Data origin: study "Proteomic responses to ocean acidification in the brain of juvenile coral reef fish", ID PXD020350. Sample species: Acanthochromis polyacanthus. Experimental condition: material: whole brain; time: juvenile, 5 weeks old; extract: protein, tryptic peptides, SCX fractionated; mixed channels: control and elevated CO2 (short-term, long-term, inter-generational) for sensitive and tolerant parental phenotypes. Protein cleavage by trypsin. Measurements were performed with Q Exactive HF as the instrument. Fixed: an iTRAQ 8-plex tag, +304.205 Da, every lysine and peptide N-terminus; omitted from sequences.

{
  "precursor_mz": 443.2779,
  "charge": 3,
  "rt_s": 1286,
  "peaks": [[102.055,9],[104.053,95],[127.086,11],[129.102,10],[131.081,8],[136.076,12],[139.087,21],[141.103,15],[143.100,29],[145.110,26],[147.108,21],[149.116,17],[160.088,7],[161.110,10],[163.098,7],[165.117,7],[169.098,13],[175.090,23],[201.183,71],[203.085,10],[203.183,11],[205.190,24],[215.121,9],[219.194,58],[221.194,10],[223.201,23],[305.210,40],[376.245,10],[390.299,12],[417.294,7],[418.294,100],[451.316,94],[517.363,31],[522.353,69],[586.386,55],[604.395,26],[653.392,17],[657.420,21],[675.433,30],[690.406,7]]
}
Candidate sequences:
- LVSAMAK (0.99)
Modified residues: only the fixed ones
Mass error: -2.7 ppm
Cleavages seen: 6 of 6
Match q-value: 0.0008
Protein match: Enoyl-CoA hydratase, mitochondrial (A0A3Q1EFF0)
Protein's organism: Acanthochromis polyacanthus
Measured neutral mass: 1326.812 Da
Identified fragments: 451.32 is y1, 522.35 is y2, 653.39 is y3, 418.29 is b1, 517.36 is b2, 604.40 is b3, 675.43 is b4, 586.39 is b3-H2O, 657.42 is b4-H2O, 390.30 is a1, 175.09 is internal AM-CO, 203.09 is internal AM, 104.05 is M immonium, 305.21 is tag ion